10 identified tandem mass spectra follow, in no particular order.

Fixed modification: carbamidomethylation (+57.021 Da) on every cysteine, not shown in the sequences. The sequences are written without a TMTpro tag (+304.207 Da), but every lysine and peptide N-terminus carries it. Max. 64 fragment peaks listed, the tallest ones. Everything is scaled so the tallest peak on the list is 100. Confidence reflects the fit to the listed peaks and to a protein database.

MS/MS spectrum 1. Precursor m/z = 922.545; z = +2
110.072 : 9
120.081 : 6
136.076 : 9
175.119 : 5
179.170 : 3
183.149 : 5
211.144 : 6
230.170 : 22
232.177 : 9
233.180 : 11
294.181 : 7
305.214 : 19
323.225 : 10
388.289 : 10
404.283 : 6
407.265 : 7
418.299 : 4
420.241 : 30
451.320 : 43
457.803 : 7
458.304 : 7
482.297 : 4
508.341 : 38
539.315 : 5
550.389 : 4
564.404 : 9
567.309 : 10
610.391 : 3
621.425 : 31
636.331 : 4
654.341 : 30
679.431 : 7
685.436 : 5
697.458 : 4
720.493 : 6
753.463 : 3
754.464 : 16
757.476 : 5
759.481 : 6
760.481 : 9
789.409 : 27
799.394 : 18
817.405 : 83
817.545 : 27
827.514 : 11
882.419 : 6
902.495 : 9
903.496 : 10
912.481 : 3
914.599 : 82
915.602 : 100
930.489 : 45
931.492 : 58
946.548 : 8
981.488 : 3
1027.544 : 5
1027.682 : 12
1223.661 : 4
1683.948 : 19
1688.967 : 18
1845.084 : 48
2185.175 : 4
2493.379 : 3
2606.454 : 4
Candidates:
* DFSYLPPVLGK | secure
Ions assigned: 120.081 (imm(F)) | 136.076 (imm(Y)) | 183.149 (int. LP-CO) | 211.144 (int. LP) | 294.181 (int. PPV) | 305.214 (whole tag) | 407.265 (int. LPPV) | 420.241 (b1) | 451.320 (y1) | 457.803 (y6^2+) | 458.304 (y6^2+ 13C) | 508.341 (y2) | 539.315 (a2) | 567.309 (b2) | 621.425 (y3) | 636.331 (b3-H2O) | 654.341 (b3) | 720.493 (y4) | 789.409 (a4) | 799.394 (b4-H2O) | 817.405 (b4) | 817.545 (y5) | 902.495 (a5) | 912.481 (b5-H2O) | 914.599 (y6) | 930.489 (b5) | 1027.544 (b6) | 1027.682 (y7) | 1223.661 (b8)

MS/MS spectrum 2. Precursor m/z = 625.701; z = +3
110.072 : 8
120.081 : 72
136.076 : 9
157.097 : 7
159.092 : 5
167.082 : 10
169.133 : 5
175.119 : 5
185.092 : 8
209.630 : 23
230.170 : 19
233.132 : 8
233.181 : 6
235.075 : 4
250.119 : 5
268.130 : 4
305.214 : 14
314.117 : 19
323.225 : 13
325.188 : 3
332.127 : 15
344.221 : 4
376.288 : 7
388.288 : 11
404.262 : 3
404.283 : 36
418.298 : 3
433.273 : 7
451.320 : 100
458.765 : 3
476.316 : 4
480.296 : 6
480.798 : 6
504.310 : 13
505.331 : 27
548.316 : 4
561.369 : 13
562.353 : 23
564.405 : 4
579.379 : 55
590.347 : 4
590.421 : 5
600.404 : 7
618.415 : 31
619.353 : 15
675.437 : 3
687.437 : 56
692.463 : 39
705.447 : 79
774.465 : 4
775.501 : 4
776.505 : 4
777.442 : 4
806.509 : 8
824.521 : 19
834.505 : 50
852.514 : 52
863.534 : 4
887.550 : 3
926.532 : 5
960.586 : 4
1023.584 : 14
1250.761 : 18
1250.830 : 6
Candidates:
* VTLSFPSM[Oxidation]LQK | secure
Ions assigned: 120.081 (imm(F)) | 157.097 (int. PS-CO) | 167.082 (int. PS-H2O) | 185.092 (int. PS) | 235.075 (int. SM[Oxidation]) | 305.214 (whole tag) | 314.117 (int. PSM[Oxidation]-H2O) | 332.127 (int. PSM[Oxidation]) | 376.288 (a1) | 404.283 (b1) | 451.320 (y1) | 505.331 (b2) | 561.369 (y2-H2O) | 562.353 (y2-NH3) | 579.379 (y2) | 590.421 (a3) | 600.404 (b3-H2O) | 618.415 (b3) | 675.437 (y3-NH3) | 687.437 (b4-H2O) | 692.463 (y3) | 705.447 (b4) | 775.501 (y4-CH4SO) | 824.521 (a5) | 834.505 (b5-H2O) | 852.514 (b5) | 926.532 (y5) | 1023.584 (y6)

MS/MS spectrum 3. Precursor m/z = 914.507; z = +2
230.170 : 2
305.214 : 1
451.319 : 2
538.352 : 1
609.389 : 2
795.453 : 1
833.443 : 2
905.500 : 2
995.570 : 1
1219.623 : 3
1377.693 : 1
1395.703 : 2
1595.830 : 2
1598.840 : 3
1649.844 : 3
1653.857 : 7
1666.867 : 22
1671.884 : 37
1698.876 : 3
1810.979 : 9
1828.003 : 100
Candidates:
* NREESLGEASK | probable
Ions assigned: 305.214 (whole tag) | 451.319 (y1) | 538.352 (y2) | 609.389 (y3) | 795.453 (y5) | 833.443 (b4) | 905.500 (prec-H2O^2+) | 995.570 (y7) | 1219.623 (b8) | 1377.693 (b10) | 1828.003 (prec)

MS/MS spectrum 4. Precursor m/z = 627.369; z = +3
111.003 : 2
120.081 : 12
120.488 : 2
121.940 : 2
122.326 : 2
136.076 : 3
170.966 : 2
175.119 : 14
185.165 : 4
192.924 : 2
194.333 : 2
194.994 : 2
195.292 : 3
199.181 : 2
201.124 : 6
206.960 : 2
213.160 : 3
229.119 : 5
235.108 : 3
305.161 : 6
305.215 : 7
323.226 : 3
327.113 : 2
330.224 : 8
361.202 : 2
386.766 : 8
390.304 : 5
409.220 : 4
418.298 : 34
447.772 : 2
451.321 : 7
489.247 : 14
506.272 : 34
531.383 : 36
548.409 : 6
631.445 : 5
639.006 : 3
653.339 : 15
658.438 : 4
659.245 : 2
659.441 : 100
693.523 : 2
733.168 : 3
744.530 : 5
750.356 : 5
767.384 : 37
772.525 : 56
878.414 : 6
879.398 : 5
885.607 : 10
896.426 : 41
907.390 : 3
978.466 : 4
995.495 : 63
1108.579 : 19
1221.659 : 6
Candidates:
* LLQIIVENFPSFR | secure
Ions assigned: 120.081 (imm(F)) | 175.119 (y1) | 185.165 (int. IV-CO) | 201.124 (int. VE-CO) | 213.160 (int. IV) | 229.119 (int. VE) | 235.108 (int. SF) | 305.161 (y2-NH3) | 305.215 (whole tag) | 390.304 (a1) | 409.220 (y3) | 418.298 (b1) | 489.247 (y4-NH3) | 506.272 (y4) | 531.383 (b2) | 631.445 (a3) | 653.339 (y5) | 659.441 (b3) | 744.530 (a4) | 750.356 (y6-NH3) | 767.384 (y6) | 772.525 (b4) | 878.414 (y7-H2O) | 879.398 (y7-NH3) | 885.607 (b5) | 896.426 (y7) | 978.466 (y8-NH3) | 995.495 (y8) | 1108.579 (y9) | 1221.659 (y10)

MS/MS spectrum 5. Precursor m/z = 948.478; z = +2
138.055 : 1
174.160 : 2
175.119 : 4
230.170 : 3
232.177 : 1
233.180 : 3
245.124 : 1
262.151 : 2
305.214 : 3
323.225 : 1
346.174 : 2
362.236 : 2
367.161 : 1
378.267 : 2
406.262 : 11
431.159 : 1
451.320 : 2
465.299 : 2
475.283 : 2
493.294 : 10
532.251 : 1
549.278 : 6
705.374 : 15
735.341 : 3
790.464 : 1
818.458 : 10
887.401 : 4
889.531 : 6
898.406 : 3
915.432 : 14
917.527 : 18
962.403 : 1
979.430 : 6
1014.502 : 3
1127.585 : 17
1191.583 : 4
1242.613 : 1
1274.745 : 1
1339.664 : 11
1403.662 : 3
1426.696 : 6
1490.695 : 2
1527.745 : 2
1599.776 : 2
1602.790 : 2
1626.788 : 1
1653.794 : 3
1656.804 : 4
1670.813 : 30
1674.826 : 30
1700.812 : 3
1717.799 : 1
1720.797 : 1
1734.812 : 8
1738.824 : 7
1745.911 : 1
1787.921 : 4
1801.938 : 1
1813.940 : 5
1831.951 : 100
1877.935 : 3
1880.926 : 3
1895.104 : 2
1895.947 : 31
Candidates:
* TSPDLVPM[Oxidation]GEWTSR | secure
Ions assigned: 175.119 (y1) | 245.124 (y2-NH3) | 262.151 (y2) | 305.214 (whole tag) | 346.174 (y3-NH3) | 378.267 (a1) | 406.262 (b1) | 431.159 (int. PM[Oxidation]GE) | 465.299 (a2) | 475.283 (b2-H2O) | 493.294 (b2) | 532.251 (y4-NH3) | 549.278 (y4) | 705.374 (b4) | 735.341 (y6) | 790.464 (a5) | 818.458 (b5) | 889.531 (a6) | 915.432 (y8-CH4SO) | 917.527 (b6) | 962.403 (y8-NH3) | 979.430 (y8) | 1014.502 (y9-CH4SO) | 1127.585 (y10-CH4SO) | 1191.583 (y10) | 1242.613 (y11-CH4SO) | 1339.664 (y12-CH4SO) | 1403.662 (y12) | 1426.696 (y13-CH4SO) | 1490.695 (y13) | 1895.947 (prec)

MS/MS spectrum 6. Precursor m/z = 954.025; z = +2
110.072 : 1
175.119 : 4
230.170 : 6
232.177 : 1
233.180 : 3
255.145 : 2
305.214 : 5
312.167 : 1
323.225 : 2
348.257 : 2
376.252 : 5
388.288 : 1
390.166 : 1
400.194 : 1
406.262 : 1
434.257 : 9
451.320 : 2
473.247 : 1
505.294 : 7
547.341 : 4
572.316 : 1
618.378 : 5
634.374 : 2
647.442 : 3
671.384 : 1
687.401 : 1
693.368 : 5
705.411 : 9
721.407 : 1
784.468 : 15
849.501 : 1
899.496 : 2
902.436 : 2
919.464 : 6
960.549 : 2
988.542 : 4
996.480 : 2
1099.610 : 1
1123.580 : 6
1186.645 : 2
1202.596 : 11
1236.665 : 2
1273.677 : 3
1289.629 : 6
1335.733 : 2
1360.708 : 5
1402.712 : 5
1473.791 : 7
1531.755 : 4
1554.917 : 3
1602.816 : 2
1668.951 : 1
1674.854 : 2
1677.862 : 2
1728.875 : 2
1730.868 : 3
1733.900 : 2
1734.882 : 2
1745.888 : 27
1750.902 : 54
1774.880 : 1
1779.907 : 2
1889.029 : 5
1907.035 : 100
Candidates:
* ELSSSSLDLVVSGGPR | secure
Ions assigned: 175.119 (y1) | 255.145 (y2-NH3) | 305.214 (whole tag) | 312.167 (y3-NH3) | 406.262 (a1) | 434.257 (b1) | 473.247 (y5) | 547.341 (b2) | 572.316 (y6) | 634.374 (b3) | 671.384 (y7) | 721.407 (b4) | 784.468 (y8) | 899.496 (y9) | 1099.610 (y11) | 1123.580 (b8) | 1186.645 (y12) | 1236.665 (b9) | 1273.677 (y13) | 1335.733 (b10) | 1360.708 (y14) | 1473.791 (y15) | 1907.035 (prec)

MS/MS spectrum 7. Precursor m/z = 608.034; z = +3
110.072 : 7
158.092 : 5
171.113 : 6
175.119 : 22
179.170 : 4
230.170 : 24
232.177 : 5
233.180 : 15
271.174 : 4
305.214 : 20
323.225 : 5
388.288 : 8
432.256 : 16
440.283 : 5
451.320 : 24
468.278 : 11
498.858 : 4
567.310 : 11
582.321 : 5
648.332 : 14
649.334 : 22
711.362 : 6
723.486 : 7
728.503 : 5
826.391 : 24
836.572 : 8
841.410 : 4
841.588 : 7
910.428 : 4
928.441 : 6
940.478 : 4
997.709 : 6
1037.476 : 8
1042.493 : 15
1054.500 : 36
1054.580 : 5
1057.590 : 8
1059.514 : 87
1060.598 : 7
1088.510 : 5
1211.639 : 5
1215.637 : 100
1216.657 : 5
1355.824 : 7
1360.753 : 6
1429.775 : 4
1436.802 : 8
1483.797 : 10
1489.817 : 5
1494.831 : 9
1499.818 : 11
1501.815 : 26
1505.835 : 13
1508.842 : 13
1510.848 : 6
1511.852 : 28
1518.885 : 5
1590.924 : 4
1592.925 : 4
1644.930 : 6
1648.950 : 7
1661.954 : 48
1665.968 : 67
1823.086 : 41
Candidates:
* YNEDIKK | probable
Ions assigned: 305.214 (whole tag) | 440.283 (a1) | 451.320 (y1) | 468.278 (b1) | 498.858 (y3^2+) | 582.321 (b2) | 711.362 (b3) | 826.391 (b4)

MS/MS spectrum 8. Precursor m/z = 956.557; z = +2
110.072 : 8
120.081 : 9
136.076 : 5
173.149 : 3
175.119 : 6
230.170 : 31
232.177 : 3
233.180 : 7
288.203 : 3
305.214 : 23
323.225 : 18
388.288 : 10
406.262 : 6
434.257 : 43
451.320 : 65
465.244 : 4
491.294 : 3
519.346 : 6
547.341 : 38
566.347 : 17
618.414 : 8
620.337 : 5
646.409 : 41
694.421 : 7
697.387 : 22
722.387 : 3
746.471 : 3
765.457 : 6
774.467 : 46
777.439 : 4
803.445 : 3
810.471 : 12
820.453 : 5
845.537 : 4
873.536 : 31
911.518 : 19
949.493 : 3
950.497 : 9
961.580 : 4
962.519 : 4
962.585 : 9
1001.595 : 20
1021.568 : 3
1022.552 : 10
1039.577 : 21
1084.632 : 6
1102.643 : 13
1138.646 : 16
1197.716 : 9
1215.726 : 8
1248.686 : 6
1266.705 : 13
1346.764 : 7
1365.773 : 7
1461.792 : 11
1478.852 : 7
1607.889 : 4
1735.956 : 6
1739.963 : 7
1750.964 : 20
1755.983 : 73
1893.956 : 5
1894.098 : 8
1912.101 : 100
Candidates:
* ELVQVQTLMDK | secure
Ions assigned: 305.214 (whole tag) | 406.262 (a1) | 434.257 (b1) | 451.320 (y1) | 519.346 (a2) | 547.341 (b2) | 566.347 (y2) | 618.414 (a3) | 646.409 (b3) | 697.387 (y3) | 746.471 (a4) | 774.467 (b4) | 810.471 (y4) | 845.537 (a5) | 873.536 (b5) | 911.518 (y5) | 1001.595 (b6) | 1021.568 (y6-H2O) | 1022.552 (y6-NH3) | 1039.577 (y6) | 1084.632 (b7-H2O) | 1102.643 (b7) | 1138.646 (y7) | 1197.716 (b8-H2O) | 1215.726 (b8) | 1248.686 (y8-H2O) | 1266.705 (y8) | 1346.764 (b9) | 1365.773 (y9) | 1461.792 (b10) | 1478.852 (y10) | 1912.101 (prec)

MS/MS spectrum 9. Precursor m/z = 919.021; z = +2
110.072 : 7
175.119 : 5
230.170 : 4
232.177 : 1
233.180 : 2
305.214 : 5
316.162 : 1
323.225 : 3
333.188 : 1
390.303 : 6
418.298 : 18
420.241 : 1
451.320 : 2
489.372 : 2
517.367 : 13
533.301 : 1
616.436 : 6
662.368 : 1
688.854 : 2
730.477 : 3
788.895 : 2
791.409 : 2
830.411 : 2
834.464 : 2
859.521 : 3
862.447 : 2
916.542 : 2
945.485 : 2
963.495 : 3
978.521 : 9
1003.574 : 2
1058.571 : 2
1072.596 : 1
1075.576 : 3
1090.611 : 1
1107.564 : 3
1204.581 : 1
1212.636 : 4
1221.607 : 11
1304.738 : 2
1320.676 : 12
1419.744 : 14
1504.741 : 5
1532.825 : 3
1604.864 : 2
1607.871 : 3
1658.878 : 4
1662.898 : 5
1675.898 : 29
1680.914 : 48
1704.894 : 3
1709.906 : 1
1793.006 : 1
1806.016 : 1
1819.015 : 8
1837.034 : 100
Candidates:
* LVVNEGSSITSISAR | secure
Ions assigned: 175.119 (y1) | 305.214 (whole tag) | 316.162 (y3-NH3) | 333.188 (y3) | 390.303 (a1) | 418.298 (b1) | 489.372 (a2) | 517.367 (b2) | 533.301 (y5) | 616.436 (b3) | 730.477 (b4) | 834.464 (y8) | 859.521 (b5) | 916.542 (b6) | 978.521 (y10) | 1003.574 (b7) | 1072.596 (b8-H2O) | 1090.611 (b8) | 1107.564 (y11) | 1204.581 (y12-NH3) | 1221.607 (y12) | 1304.738 (b10) | 1320.676 (y13) | 1419.744 (y14) | 1837.034 (prec)

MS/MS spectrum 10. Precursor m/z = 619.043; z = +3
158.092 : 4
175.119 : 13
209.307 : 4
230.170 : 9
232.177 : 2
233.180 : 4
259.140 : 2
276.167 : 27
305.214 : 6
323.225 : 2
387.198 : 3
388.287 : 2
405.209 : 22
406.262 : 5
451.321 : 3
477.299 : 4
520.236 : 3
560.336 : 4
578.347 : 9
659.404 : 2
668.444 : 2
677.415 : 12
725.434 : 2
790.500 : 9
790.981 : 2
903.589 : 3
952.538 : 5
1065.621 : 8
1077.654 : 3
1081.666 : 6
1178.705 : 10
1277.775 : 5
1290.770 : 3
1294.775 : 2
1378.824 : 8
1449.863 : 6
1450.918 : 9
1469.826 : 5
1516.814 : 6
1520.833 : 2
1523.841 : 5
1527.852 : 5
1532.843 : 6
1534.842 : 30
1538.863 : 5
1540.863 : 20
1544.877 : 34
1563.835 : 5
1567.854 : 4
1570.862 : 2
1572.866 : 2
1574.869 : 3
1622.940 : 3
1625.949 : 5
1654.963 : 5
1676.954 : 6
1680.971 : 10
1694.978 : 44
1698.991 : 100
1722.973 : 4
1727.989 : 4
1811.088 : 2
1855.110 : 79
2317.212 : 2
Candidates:
* TATVIIKDETR | secure
Ions assigned: 158.092 (y1-NH3) | 175.119 (y1) | 259.140 (y2-NH3) | 276.167 (y2) | 305.214 (whole tag) | 387.198 (y3-H2O) | 405.209 (y3) | 406.262 (b1) | 477.299 (b2) | 520.236 (y4) | 560.336 (b3-H2O) | 578.347 (b3) | 659.404 (b4-H2O) | 668.444 (b7^2+) | 677.415 (b4) | 725.434 (y10^2+) | 790.500 (b5) | 903.589 (b6) | 952.538 (y5) | 1065.621 (y6) | 1178.705 (y7) | 1277.775 (y8) | 1378.824 (y9) | 1449.863 (y10) | 1450.918 (b8) | 1855.110 (prec)

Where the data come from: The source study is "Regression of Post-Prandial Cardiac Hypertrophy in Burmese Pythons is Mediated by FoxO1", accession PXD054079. Taxon: Python bivittatus. Proteolysis was carried out with trypsin. MS instrument: Q Exactive HF-X. These are deconvoluted peaks, so an ion of higher charge, the precursor included, can appear at its 1+ m/z.